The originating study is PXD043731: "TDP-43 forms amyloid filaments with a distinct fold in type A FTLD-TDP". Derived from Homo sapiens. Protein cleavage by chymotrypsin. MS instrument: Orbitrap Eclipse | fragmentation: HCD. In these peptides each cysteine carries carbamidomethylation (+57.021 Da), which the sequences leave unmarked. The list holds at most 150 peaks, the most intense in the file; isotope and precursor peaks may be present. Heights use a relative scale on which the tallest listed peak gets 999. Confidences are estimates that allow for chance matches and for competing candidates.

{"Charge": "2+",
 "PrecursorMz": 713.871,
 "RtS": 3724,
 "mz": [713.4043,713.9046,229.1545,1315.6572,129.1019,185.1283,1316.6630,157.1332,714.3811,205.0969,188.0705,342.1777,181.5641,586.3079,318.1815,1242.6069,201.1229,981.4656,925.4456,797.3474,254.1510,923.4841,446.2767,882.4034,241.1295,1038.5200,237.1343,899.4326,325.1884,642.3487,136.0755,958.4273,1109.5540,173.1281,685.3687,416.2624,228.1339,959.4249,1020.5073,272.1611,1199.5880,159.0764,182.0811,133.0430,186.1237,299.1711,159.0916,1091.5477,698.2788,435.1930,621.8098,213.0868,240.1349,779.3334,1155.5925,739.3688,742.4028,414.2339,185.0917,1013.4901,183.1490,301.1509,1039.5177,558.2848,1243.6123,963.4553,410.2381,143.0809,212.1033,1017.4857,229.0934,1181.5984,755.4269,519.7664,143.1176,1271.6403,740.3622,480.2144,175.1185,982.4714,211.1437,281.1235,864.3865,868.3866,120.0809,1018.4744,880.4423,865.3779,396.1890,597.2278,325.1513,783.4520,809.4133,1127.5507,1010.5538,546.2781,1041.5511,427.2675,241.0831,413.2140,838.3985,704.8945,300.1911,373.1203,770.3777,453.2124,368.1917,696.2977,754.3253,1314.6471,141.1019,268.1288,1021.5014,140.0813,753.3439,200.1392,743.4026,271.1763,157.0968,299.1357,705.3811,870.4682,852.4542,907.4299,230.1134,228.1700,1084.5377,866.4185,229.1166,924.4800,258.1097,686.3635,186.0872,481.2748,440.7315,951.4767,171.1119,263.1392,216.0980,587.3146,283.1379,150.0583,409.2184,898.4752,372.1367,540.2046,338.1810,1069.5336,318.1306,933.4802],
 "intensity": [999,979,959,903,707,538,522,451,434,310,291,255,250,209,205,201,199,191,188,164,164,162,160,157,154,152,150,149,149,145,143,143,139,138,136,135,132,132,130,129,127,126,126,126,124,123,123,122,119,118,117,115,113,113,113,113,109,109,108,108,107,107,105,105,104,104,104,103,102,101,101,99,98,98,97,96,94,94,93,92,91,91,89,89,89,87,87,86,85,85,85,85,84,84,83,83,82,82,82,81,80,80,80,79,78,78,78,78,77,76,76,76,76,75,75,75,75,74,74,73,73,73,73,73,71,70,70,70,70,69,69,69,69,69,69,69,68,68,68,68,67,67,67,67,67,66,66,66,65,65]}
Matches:
1. LASAADDHTVKLW	firm
Modified residues: none; Calculated mass: 1425.7252 Da; Explained intensity: 22%; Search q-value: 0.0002; Neutral mass: 1425.727 Da
Peaks accounted for: a2 = 157.1332 | immonium W = 159.0916 | b2 = 185.1283 | y1 = 205.0969 | int ASA-H2O = 212.1033 | int ASA = 230.1134 | b3-H2O = 254.1510 | int AAD = 258.1097 | b3 = 272.1611 | int ASAA = 301.1509 | y2 = 318.1815 | b4-H2O = 325.1884 | int HTV = 338.1810 | b5 = 414.2339 | y7-H2O++ = 440.7315 | y3 = 446.2767 | int DHTV = 453.2124 | b11-H2O++ = 546.2781 | y11++ = 621.8098 | y6 = 783.4520 | b9-H2O = 864.3865 | b9 = 882.4034 | y7 = 898.4752 | b10-H2O = 963.4553 | b10 = 981.4656 | b10 13C = 982.4714 | y9 = 1084.5377 | b11-H2O = 1091.5477 | b11 = 1109.5540 | y10 = 1155.5925 | y11 = 1242.6069 | y11 13C = 1243.6123